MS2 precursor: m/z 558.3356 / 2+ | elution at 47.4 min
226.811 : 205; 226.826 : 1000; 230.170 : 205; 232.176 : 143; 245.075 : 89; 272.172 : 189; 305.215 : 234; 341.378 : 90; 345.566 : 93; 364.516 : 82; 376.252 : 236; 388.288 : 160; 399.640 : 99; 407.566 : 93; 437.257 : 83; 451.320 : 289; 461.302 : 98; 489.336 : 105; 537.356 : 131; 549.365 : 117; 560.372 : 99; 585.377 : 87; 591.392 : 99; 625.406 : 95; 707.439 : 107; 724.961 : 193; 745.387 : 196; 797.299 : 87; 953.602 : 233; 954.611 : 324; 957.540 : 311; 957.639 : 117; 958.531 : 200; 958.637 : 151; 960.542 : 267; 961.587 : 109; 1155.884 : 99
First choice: (tmtpro)-ALAFHPR
Chance of being right: 0.90
Mods: a TMTpro tag on the N-terminus | Elemental formula: C46[13C]7H83N13[15N]2O11 | Matched intensity: 15% | Bonds covered: 5 of 6 | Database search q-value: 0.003
Peak assignments: 376.252 = b1, 305.215 = tag ion, 272.172 = y2, 707.439 = b4, 489.336 = b2, 560.372 = b3

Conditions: Digest: trypsin. The mass spectrometer was Orbitrap Fusion Lumos.